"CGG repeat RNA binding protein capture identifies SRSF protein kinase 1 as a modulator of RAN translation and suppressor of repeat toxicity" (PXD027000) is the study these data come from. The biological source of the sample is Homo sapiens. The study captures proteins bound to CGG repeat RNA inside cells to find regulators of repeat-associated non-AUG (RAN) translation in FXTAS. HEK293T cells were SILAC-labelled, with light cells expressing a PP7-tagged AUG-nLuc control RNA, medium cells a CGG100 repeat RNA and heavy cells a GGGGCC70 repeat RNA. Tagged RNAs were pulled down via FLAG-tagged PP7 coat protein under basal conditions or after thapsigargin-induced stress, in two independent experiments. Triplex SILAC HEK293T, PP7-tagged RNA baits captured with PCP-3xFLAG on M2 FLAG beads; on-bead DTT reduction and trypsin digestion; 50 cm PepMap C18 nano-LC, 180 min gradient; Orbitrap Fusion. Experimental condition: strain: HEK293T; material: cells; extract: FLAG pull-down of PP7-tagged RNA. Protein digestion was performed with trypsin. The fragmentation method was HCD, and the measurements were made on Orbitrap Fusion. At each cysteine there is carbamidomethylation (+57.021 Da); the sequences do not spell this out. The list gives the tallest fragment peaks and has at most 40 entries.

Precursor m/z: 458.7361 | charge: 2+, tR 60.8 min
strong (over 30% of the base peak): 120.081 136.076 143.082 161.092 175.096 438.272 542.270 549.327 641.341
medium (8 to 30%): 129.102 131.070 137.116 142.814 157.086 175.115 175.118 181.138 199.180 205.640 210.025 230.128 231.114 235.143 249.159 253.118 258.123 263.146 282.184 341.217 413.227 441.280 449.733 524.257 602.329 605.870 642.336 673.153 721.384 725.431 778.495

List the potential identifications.
QFVEMTR(+6), secure

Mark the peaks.
120.081 immonium F, 181.138 y1+, 258.123 b2-H2O+, 282.184 y2+, 413.227 y3+, 449.733 precursor-H2O++, 524.257 y4-H2O+, 542.270 y4+, 641.341 y5+